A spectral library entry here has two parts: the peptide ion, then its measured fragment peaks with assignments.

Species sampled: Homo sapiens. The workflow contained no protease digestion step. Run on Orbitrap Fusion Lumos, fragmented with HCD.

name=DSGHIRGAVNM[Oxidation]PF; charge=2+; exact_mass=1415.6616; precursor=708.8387
(110.071,6) [H immonium]
(120.081,8) [F immonium]
(129.102,16)
(136.062,6)
(136.075,7)
(152.056,10)
(155.081,5)
(171.076,5)
(178.218,9)
(184.169,4)
(186.087,5)
(217.133,4)
(227.139,18)
(235.119,6)
(262.085,8) [internal NM[Oxidation]]
(263.139,100) [y2+]
(324.217,8)
(347.154,4)
(367.199,5)
(368.200,9)
(369.151,6) [a4+]
(397.147,10) [b4+]
(410.174,5) [y3+]
(447.234,9) [b9++]
(468.717,7)
(469.218,7)
(477.230,5)
(477.731,7)
(504.254,47) [b10++]
(532.747,7)
(533.243,13)
(537.264,5)
(538.271,9)
(545.773,8)
(568.767,5) [b11-H2O++]
(569.264,7) [b11-NH3++]
(569.757,4)
(576.275,4)
(577.772,34) [b11++]
(581.755,9)
(586.380,11)
(590.269,10)
(590.763,5)
(625.788,5)
(645.318,4)
(668.330,19)
(676.840,40) [precursor-CH4SO++]
(690.293,9)
(691.284,4)
(699.825,4)
(794.391,6) [b8+]
(808.363,5)
(865.465,7) [a9+]
(875.446,6) [b9-H2O+]
(893.456,19) [b9+]
(907.444,7) [y8+]
(937.431,5)
(1007.503,33) [b10+]
(1020.532,5) [y9+]
(1027.443,5)
(1039.513,4)
(1062.547,37)
(1090.538,36) [b11-CH4SO+]
(1154.536,61) [b11+]
$$$$
Reliability: 99%

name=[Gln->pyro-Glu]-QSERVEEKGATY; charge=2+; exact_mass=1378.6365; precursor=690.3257
(112.050,33)
(120.080,12)
(127.086,21)
(129.102,59)
(136.062,73)
(136.075,17) [Y immonium]
(141.102,17)
(152.057,60)
(155.081,16) [internal AT-H2O]
(171.076,23) [a2+]
(173.091,21) [internal AT]
(178.217,37)
(182.080,26) [y1+]
(185.092,12)
(186.075,15)
(186.123,17) [internal KG]
(204.086,13)
(217.117,20)
(226.118,19)
(230.112,25) [internal GAT]
(240.134,13)
(265.118,20) [y2-H2O+]
(283.128,65) [y2+]
(312.048,34)
(330.058,30)
(393.175,20) [y4-H2O+]
(479.791,12)
(484.214,17) [b4+]
(504.739,34) [b9-H2O++]
(513.745,32) [b9++]
(535.264,35)
(539.281,16) [y5+]
(549.265,52) [b10++]
(555.263,36)
(572.781,13)
(577.270,15)
(585.792,52)
(590.783,67) [b11-H2O++]
(593.675,12)
(599.785,32) [b11++]
(604.255,15)
(608.792,36)
(609.293,41)
(667.323,22)
(675.082,17)
(680.328,12)
(681.319,97) [precursor-H2O++]
(684.332,14) [a6+]
(701.672,11)
(702.342,13)
(712.324,69) [b6+]
(714.342,15)
(813.367,29) [a7+]
(814.392,28)
(814.723,34)
(841.369,100) [b7+]
(858.395,81)
(861.753,18)
(914.446,14)
(969.465,88) [b8+]
(1009.153,14)
(1026.480,33) [b9+]
(1069.519,34) [a10+]
(1097.521,68) [b10+]
$$$$
Reliability: 99%